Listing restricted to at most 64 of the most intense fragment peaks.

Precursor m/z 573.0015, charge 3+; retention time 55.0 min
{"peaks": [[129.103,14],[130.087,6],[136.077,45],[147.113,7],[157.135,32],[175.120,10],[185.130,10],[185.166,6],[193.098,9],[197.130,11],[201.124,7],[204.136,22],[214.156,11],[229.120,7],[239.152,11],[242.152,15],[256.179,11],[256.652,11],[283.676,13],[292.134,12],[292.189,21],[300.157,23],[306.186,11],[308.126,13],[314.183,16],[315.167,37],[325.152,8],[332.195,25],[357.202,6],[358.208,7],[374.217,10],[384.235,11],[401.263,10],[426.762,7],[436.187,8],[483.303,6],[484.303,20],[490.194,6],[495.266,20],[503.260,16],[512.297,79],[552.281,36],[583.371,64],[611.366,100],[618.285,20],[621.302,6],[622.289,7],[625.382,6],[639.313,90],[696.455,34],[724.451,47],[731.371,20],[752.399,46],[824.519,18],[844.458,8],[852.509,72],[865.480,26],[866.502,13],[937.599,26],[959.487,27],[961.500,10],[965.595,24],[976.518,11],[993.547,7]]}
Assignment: VRQQVIQLLSGYQGK, 0.99
Modifications: none
Formula: C76H129N23O22
Cleavages seen: 12 of 14
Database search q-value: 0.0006
Taxon: Mycolicibacterium smegmatis
Measured neutral mass: 1715.983 Da
Order not fixed by the main ion series: V1-R2, G11-Y12
Annotation:
611.366 b5
639.313 y6
512.297 b4
852.509 b7
583.371 a5
724.451 b6
752.399 y7
136.077 immonium Y
315.167 y3-NH3
552.281 y5
696.455 a6
937.599 a8
865.480 y8
332.195 y3
965.595 b8
204.136 y2
484.303 a4
824.519 a7
314.183 y3-H2O
242.152 internal IQ
129.103 y1-H2O
308.126 internal SGY
384.235 b3
214.156 internal IQ-CO
256.652 b4++
306.186 b5++
976.518 y9-NH3
239.152 b2-NH3
256.179 b2
436.187 internal SGYQ
147.113 y1
201.124 internal LS
993.547 y9
426.762 b7++
622.289 y6-NH3
621.302 y6-H2O
130.087 y1-NH3
483.303 b8++
Probable co-eluting peptide: AIDLIDEAGAR [z=2] - y1 175.120, b2 185.130, b3 300.157, y4 374.217, y5 503.260, y6 618.285, y7 731.371, y8 844.458, y9 959.487

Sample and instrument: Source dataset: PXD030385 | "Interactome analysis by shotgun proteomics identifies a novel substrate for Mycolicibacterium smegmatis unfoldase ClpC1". The material is from Mycolicibacterium smegmatis MC2 155. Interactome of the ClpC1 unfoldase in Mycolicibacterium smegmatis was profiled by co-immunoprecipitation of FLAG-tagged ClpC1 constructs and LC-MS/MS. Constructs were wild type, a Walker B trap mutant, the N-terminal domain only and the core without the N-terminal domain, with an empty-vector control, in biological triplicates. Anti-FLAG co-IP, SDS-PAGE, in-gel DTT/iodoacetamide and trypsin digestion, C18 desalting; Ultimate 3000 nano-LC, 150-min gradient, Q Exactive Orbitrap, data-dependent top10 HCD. The sample: strain: MC2155; treatment: anti-FLAG co-immunoprecipitation. Proteins were digested with trypsin. Spectrometer: Q Exactive.